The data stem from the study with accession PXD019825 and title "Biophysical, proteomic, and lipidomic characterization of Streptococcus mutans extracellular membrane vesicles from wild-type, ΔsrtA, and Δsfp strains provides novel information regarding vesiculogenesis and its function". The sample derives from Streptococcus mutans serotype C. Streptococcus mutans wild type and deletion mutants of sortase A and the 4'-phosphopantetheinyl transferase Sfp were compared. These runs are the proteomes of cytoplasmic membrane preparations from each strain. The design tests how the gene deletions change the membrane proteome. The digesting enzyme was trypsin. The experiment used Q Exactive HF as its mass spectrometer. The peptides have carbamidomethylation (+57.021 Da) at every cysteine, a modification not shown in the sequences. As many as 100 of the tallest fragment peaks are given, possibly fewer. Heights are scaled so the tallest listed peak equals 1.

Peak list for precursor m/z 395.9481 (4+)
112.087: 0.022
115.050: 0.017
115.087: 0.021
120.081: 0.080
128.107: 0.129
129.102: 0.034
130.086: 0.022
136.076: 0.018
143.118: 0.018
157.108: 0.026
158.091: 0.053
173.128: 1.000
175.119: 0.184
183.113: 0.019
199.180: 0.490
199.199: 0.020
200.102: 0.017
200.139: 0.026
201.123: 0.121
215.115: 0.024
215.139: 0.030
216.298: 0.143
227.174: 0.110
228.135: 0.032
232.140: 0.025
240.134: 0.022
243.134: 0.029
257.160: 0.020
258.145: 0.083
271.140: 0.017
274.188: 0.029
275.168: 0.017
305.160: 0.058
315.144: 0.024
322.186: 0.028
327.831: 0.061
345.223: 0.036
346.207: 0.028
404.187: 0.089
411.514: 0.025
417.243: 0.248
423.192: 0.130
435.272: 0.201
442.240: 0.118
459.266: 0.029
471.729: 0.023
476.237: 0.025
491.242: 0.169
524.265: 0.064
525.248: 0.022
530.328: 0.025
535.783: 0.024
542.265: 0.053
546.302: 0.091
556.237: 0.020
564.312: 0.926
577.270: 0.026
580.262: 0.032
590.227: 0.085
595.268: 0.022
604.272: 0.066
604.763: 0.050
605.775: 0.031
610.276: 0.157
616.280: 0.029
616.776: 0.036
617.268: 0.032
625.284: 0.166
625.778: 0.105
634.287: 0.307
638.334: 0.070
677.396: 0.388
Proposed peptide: SIIGGGDSAAAAINLGR, carrying a calcium ion in place of two protons (+37.947 Da) at an undetermined site, probability 0.90
From protein: Phosphoglycerate kinase (pgk, Q8DVV2)
Location: 350-366
Species: Streptococcus mutans
Identified fragments: Imm-R-NH3 at 112.087 | y_1-H2O at 157.108 | y_1-NH3 at 158.091 | a_2 at 173.128 | y_1 at 175.119 | b_2-H2O at 183.113 | b_2 at 201.123 | y_2-NH3 at 215.115 | int IGG at 228.135 | y_2 at 232.140 | y_3 at 345.223 | y_4-NH3 at 442.240 | y_4 at 459.266 | y_12^2 at 577.270 | y_13^2 at 605.775 | y_14-H2O^2 at 625.284 | y_14-NH3^2 at 625.778 | y_14^2 at 634.287